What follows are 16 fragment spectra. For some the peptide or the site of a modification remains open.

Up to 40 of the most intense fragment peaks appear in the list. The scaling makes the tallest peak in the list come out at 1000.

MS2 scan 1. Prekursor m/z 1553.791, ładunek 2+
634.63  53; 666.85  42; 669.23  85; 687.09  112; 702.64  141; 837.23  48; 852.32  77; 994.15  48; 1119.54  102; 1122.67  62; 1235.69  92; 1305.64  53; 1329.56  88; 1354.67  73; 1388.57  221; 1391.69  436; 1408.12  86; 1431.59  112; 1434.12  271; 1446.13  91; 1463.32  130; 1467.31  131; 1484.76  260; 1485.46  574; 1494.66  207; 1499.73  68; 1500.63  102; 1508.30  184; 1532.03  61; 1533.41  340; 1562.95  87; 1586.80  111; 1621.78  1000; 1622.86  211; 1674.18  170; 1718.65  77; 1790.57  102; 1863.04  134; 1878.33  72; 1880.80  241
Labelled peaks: 1485.46 (y16), 687.09 (b7), 994.15 (b10 +PPI), 1122.67 (b11 +Q), 1621.78 (b15), 1880.80 (b18 +N(+0.98)GS), 669.23 (b7-H2O), 1718.65 (b16-H2O), 1622.86 (b15 iso1)
First choice: ADQVGSEPPIQWVTLN(+0.98)GSPVTLNLGQTVGGA (tentative)
Observed mass: 3105.567 Da

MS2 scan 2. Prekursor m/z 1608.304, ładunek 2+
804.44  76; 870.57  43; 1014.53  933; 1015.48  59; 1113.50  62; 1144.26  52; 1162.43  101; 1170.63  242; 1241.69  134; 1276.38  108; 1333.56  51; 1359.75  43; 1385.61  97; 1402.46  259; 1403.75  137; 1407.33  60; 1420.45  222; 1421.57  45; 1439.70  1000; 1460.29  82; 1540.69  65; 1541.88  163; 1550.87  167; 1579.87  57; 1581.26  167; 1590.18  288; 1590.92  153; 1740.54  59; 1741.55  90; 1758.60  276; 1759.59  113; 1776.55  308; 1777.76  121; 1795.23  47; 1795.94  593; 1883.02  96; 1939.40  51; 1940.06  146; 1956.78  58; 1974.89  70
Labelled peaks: 804.44 (y7), 1014.53 (y9 +PI), 1113.50 (y10 +V), 1170.63 (y11 +G), 1241.69 (y12 +A), 1439.70 (y14 +PT), 1540.69 (y15 +T), 1795.94 (y18 +PTG), 1883.02 (y19 +S), 1940.06 (y20 +G), 1359.75 (y26++), 1550.87 (y30++), 870.57 (b8), 1162.43 (b10 +YE), 1276.38 (b11 +N), 1333.56 (b12 +G), 1420.45 (b13 +S), 1776.55 (b17), 1974.89 (b19 +PT), 1579.87 (y16-H2O), 1407.33 (y27-H2O++), 1541.88 (y30-H2O++), 1144.26 (b10-H2O), 1402.46 (b13-H2O), 1403.75 (b13-NH3), 1758.60 (b17-H2O), 1956.78 (b19-H2O), 1421.57 (b13 iso1), 1759.59 (b17-H2O iso1)
First choice: N(+0.98)GIVIEQDYENGSPTGTPTAGVPITDLTINK (good)
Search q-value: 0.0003; Observed mass: 3214.593 Da

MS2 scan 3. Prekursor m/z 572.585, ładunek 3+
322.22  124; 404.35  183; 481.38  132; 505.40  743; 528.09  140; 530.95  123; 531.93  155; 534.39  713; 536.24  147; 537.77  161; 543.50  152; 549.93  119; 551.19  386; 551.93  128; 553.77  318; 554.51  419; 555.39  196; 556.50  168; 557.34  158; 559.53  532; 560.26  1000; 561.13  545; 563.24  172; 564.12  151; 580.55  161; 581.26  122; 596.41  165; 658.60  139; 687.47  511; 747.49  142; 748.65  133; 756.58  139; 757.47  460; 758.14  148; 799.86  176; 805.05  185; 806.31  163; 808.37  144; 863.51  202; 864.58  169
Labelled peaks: 322.22 (y2 +FR), 596.41 (y4 +NC(+57.02)), 806.31 (y6 +PI), 863.51 (y7 +G), 687.47 (y12++), 560.26 (b6), 551.93 (b12-H2O++)
First choice: N(-17.03)SGTGC(+57.02)GHVGPINC(+57.02)FR (tentative)
Observed mass: 1714.733 Da

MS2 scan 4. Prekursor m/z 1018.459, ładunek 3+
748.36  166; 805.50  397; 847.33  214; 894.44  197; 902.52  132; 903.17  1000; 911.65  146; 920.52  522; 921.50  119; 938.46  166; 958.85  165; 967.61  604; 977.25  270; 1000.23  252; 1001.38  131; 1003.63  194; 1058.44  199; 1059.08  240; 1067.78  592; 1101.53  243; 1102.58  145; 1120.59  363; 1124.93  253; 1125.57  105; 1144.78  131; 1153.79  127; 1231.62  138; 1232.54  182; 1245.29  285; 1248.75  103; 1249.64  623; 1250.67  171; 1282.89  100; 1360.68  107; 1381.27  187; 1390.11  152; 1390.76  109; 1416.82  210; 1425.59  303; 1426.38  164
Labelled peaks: 748.36 (y8), 805.50 (y9 +G), 920.52 (y10 +N(+0.98)), 1120.59 (y12 +VT), 1249.64 (y13 +E), 847.33 (y17++), 911.65 (y18++ +Q), 977.25 (y19++ +M), 1245.29 (y23++), 938.46 (b8), 1101.53 (b9 +Y), 1232.54 (b10 +M), 1360.68 (b11 +Q), 903.17 (b15++), 967.61 (b16++ +E), 1067.78 (b18++ +VT), 1124.93 (b19++ +N(+0.98)), 1153.79 (b20++ +G), 1390.11 (b25++), 1425.59 (b26++ +A), 1231.62 (y13-H2O), 1381.27 (b25-H2O++), 1416.82 (b26-H2O++), 1058.44 (y20++ or b18-H2O++), 921.50 (y10 iso1), 1250.67 (y13 iso1)
First choice: AHLNEPEFYMQC(+57.02)GNIEVTN(+0.98)GGSDTLAGK (good)
Protein: lytic cellulose monooxygenase (C4-dehydrogenating) (HYQ45_006245, A0A8I2ZQH3); Observed mass: 3052.355 Da

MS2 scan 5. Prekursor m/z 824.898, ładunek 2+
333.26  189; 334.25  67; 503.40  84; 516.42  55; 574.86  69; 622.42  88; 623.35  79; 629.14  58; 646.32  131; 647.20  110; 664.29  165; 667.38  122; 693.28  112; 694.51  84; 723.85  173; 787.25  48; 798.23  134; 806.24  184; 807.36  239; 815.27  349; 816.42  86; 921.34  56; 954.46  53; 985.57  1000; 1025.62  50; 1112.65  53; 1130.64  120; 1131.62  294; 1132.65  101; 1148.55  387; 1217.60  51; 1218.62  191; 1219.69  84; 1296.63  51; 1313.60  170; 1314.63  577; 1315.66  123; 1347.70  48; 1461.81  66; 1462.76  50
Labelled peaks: 503.40 (y4), 787.25 (y7 +GNI), 985.57 (y9 +PT), 1148.55 (y10 +Y), 574.86 (y10++), 667.38 (y12++ +GQ), 723.85 (y13++ +I), 664.29 (b6), 1130.64 (y10-H2O), 1131.62 (y10-NH3), 646.32 (b6-H2O), 1132.65 (y10-NH3 iso1)
First choice: N(+0.98)SIGQYPTGNINVDR (good)
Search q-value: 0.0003; Observed mass: 1647.781 Da

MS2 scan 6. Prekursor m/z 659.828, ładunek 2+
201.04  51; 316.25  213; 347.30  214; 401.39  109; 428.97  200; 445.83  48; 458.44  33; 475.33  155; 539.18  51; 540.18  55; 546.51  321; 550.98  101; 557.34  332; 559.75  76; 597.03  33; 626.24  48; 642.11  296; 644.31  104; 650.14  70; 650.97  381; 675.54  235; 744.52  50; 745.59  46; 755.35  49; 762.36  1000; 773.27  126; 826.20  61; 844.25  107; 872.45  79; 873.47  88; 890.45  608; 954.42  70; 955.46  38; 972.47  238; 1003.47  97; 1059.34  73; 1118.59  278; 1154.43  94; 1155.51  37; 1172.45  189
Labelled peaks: 347.30 (y3 +SLK), 475.33 (y4 +Q), 546.51 (y5 +A), 675.54 (y6 +Q(+0.98)), 762.36 (y7 +S), 890.45 (y8 +Q), 445.83 (y8++), 1003.47 (y9 +L), 1118.59 (y10 +D), 559.75 (y10++), 201.04 (b2 +AE), 316.25 (b3 +D), 428.97 (b4 +L), 557.34 (b5 +Q), 644.31 (b6 +S), 773.27 (b7 +Q(+0.98)), 844.25 (b8 +A), 972.47 (b9 +Q), 1059.34 (b10 +S), 1172.45 (b11 +L), 458.44 (y4-NH3), 744.52 (y7-H2O), 872.45 (y8-H2O), 873.47 (y8-NH3), 550.98 (y10-H2O++), 539.18 (b5-H2O), 540.18 (b5-NH3), 626.24 (b6-H2O), 755.35 (b7-H2O), 826.20 (b8-H2O), 954.42 (b9-H2O), 1154.43 (b11-H2O), 401.39 (a4), 650.97 (prec-H2O++)
First choice: AEDLQSQ(+0.98)AQSLK (firm)
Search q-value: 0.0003; Observed mass: 1317.641 Da

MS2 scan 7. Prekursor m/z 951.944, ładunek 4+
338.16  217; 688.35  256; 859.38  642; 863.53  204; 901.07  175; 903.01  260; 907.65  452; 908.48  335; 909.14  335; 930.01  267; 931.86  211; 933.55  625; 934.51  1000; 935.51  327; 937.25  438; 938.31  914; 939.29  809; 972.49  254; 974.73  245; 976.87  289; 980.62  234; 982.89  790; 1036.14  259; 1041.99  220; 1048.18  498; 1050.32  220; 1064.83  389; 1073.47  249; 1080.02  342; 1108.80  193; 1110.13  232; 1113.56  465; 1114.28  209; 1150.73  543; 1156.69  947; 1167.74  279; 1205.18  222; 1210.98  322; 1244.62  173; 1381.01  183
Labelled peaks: 338.16 (y2 +YR), 859.38 (y6), 972.49 (y7 +L), 1073.47 (y18++), 1167.74 (y20++ +TS), 909.14 (y24+++), 1048.18 (y29+++), 1110.13 (y30+++ +W), 937.25 (b8)
First choice: DAQYWTTAGSN(+0.98)GAFTSPAMKPGTYTQVLYQTEYR (fair); DAQ(+0.98)YWTTAGSNGAFTSPAMKPGTYTQVLYQTEYR (speculative)
Observed mass: 3803.747 Da

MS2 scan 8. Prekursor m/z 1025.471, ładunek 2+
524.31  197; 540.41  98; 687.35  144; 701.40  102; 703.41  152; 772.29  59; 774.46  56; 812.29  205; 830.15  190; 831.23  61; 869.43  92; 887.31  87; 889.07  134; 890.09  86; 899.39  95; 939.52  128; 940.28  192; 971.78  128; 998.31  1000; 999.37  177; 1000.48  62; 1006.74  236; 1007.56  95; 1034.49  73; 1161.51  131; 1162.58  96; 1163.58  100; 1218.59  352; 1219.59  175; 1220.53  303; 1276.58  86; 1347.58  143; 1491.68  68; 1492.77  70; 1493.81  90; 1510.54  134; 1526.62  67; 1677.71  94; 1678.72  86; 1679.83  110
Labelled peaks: 540.41 (y3 +W(+15.99)YR), 703.41 (y4 +Y), 774.46 (y5 +A), 1034.49 (y7 +PY), 1163.58 (y8 +E), 1220.53 (y9 +G), 1493.81 (y11 +C(+57.02)L), 1679.83 (y13 +GE), 887.31 (b9), 1276.58 (b12 +EPY), 1347.58 (b13 +A), 1510.54 (b14 +Y), 869.43 (b9-H2O), 998.31 (b10-H2O), 1492.77 (b14-H2O), 812.29 (b8-H2O or y12++), 999.37 (b10-H2O iso1)
First choice: AVTVGEC(+57.02)LGEPYAYW(+15.99)YR (fair)
Observed mass: 2048.927 Da

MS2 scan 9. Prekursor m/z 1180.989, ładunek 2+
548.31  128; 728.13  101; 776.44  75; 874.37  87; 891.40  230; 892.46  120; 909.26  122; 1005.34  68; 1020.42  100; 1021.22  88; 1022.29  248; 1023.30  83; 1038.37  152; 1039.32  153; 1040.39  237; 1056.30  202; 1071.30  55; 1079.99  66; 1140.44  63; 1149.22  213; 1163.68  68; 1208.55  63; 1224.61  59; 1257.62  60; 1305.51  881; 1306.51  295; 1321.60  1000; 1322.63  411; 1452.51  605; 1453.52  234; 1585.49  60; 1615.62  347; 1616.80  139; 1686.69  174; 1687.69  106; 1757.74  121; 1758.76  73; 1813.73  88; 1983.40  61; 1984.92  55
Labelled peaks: 548.31 (y5), 776.44 (y7 +LD), 891.40 (y8 +D), 1020.42 (y9 +E), 1208.55 (y11 +GM), 1321.60 (y12 +P(+15.99)), 1452.51 (y13 +M), 1615.62 (y14 +Y), 1686.69 (y15 +A), 1757.74 (y16 +A), 1079.99 (y20++), 909.26 (b9), 1040.39 (b10 +M), 1585.49 (b15), 1813.73 (b17 +LD), 874.37 (y8-NH3), 728.13 (b8-H2O), 1022.29 (b10-H2O), 892.46 (y8 iso1), 1322.63 (y12 iso1), 1616.80 (y14 iso1), 1687.69 (y15 iso1), 1758.76 (y16 iso1)
First choice: SDGTNEAAYMP(+15.99)GMEDLDGIGC(+71.04)K (speculative); SDGTNEAAYMPGM(+15.99)EDLDGIGC(+71.04)K (speculative); SDGTNEAAYM(+15.99)PGMEDLDGIGC(+71.04)K (speculative)
Observed mass: 2359.963 Da

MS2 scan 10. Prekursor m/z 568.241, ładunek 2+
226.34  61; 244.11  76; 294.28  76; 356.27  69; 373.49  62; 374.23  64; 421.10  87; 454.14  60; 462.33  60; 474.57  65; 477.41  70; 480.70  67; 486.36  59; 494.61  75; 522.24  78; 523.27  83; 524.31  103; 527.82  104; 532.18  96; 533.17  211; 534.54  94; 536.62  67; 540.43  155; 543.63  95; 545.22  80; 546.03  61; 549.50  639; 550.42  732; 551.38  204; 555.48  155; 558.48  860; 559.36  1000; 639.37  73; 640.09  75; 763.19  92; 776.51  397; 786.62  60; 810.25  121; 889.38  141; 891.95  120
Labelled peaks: 244.11 (y2 +PK), 533.17 (y4 +C(+57.02)E), 776.51 (y6 +DQ), 889.38 (y7 +L), 480.70 (y8++ +A), 763.19 (b6), 559.36 (prec-H2O++)
First choice: (+27.99)-M(+15.99)ALDQC(+57.02)EPK (good)
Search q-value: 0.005; Observed mass: 1134.467 Da

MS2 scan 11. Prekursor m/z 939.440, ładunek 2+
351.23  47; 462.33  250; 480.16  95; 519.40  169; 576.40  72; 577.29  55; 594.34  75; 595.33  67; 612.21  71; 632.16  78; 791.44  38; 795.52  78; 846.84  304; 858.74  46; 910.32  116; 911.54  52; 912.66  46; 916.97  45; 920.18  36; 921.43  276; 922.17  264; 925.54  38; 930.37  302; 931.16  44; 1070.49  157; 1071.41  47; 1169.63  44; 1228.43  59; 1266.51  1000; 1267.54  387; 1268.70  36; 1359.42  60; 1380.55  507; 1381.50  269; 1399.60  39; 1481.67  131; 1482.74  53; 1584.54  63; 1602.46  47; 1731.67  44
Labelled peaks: 462.33 (y3 +WEK), 519.40 (y4 +G), 632.16 (y5 +L), 795.52 (y6 +Y), 910.32 (y7 +D), 1070.49 (y8 +C(+57.02)), 1169.63 (y9 +V), 1266.51 (y10 +P), 846.84 (y14++), 612.21 (b6), 1359.42 (b12), 1602.46 (b14 +GW), 576.40 (y9-H2O++), 480.16 (b5-NH3), 594.34 (b6-H2O), 791.44 (b8-NH3), 1228.43 (b11-H2O), 1399.60 (b13-NH3), 1584.54 (b14-H2O), 930.37 (prec-H2O++), 1071.41 (y8 iso1), 1267.54 (y10 iso1)
First choice: QGPLTN(+0.98)PVC(+57.02)DYLGWEK (fair); Q(+0.98)GPLTNPVC(+57.02)DYLGWEK (speculative)
Observed mass: 1876.865 Da

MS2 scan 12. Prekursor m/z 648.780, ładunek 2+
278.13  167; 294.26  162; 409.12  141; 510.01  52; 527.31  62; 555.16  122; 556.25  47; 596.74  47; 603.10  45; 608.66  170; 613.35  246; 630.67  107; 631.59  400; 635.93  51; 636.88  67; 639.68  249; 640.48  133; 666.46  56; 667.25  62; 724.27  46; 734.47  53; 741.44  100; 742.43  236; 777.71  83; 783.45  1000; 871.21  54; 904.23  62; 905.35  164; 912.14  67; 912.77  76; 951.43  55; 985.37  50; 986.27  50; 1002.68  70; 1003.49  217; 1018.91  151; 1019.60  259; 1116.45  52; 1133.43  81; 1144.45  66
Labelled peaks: 294.26 (y2 +FK), 409.12 (y3 +N(+0.98)), 613.35 (y5 +GF), 742.43 (y6 +E), 905.35 (y7 +Y), 1019.60 (y8 +N), 278.13 (b2 +YN), 555.16 (b4 +NY), 741.44 (b6 +EG), 1003.49 (b8 +FN(+0.98)), 1116.45 (y9-NH3), 666.46 (b5-H2O), 667.25 (b5-NH3), 985.37 (b8-H2O), 986.27 (b8-NH3), 527.31 (a4), 1133.43 (y9 or b9-NH3), 639.68 (prec-H2O++)
First choice: YNNYEGFN(+0.98)FK (firm)
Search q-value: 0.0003; Observed mass: 1295.545 Da

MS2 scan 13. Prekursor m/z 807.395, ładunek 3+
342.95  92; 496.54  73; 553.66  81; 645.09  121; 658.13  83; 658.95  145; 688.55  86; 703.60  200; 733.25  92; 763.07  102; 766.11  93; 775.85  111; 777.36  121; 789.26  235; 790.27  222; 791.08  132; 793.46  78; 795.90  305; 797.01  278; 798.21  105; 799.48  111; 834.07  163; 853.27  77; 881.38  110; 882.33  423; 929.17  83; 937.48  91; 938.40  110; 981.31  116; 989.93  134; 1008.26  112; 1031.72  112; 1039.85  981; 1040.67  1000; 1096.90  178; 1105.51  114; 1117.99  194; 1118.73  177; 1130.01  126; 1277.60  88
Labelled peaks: 1008.26 (y10), 1105.51 (y11 +P), 553.66 (y11++), 703.60 (y13++ +HY), 795.90 (y14++ +W), 853.27 (y15++ +L), 881.38 (y16++ +G), 989.93 (y18++ +SQ(+0.98)), 1039.85 (y19++ +T), 1117.99 (y21++ +GV), 658.95 (b7), 658.13 (b12++), 733.25 (b14-H2O++), 937.48 (y9 or y17-NH3++)
First choice: NAGVTSQ(+0.98)GLWHYPASITDTATTK (fair); N(+0.98)AGVTSQGLWHYPASITDTATTK (speculative)
Observed mass: 2419.163 Da

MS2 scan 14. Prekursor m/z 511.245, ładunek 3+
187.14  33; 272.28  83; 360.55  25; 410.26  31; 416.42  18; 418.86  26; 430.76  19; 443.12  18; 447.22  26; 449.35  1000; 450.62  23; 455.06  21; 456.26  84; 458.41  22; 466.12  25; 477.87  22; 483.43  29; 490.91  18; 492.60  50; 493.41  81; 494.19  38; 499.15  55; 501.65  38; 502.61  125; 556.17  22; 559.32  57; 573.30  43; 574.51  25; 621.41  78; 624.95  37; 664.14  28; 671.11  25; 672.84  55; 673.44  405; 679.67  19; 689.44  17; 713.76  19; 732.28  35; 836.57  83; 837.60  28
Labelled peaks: 621.41 (y6), 559.32 (y10++), 624.95 (y11++ +M), 673.44 (y12++ +P), 449.35 (y12+++), 187.14 (b2 +DA), 456.26 (b8++)
First choice: DAPMFHIVTN(+0.98)GNSK (tentative); DAPMFHIVTNGN(+0.98)SK (speculative)
Observed mass: 1530.713 Da

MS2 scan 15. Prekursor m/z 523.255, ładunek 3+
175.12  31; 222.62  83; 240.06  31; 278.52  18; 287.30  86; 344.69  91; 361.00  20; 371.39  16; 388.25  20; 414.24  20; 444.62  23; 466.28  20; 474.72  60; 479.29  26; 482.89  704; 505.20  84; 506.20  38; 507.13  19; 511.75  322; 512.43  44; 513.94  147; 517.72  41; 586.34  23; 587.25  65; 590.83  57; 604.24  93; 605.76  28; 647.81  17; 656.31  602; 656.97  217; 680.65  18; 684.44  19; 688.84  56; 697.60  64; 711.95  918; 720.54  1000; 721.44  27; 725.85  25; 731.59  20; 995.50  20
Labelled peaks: 175.12 (y1 +R), 222.62 (y3++ +LR), 287.30 (y4++ +E), 344.69 (y5++ +N(+0.98)), 482.89 (y7++ +FE), 590.83 (y9++ +TD), 656.31 (y10++ +M), 720.54 (y11++ +Q), 388.25 (b3 +KQM), 604.24 (b5 +TD), 995.50 (b8 +FEN(+0.98)), 697.60 (b11++ +ELR), 240.06 (b2-NH3), 586.34 (b5-H2O), 587.25 (b5-NH3)
First choice: KQMTDFEN(+0.98)ELRR (firm)
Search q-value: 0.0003; Observed mass: 1566.743 Da

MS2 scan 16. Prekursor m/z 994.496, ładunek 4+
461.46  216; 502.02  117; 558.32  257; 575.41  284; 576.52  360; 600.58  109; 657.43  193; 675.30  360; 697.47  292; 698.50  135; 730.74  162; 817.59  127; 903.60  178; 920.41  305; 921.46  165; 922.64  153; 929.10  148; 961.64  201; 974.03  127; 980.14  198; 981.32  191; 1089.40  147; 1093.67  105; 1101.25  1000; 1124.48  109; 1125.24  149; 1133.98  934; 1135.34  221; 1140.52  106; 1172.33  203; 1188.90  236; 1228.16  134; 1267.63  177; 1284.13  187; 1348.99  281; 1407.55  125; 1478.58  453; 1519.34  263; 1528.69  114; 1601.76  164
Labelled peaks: 576.52 (y5), 675.30 (y6 +V), 697.47 (b6), 600.58 (b10++), 730.74 (b12++ +PY), 1140.52 (b22++), 1284.13 (b25++ +STV), 1348.99 (b26++ +E), 1478.58 (b29++ +GSD), 1601.76 (b31++ +VF), 558.32 (y5-H2O), 657.43 (y6-H2O), 903.60 (y8-H2O), 461.46 (y8++ or y4), 698.50 (b6 iso1)
First choice: LKNDILPLEYPYGTASTTGGSTSTVEGSDVFVVN(+0.98)GQTR (fair); LKNDILPLEYPYGTASTTGGSTSTVEGSDVFVVNGQ(+0.98)TR (speculative)
Observed mass: 3973.955 Da

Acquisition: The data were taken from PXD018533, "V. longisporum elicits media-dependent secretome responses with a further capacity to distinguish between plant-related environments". Species: Verticillium longisporum. Recorded for this sample: strain: Vl43; material: culture supernatant (exoproteome); medium: simulated xylem medium; time: 4 days in test medium after 4 days pre-culture. Proteins were subjected to digestion with trypsin. Setup: LTQ Orbitrap Velos, CID. Low-resolution MS/MS; allow 0.5 m/z on fragment masses.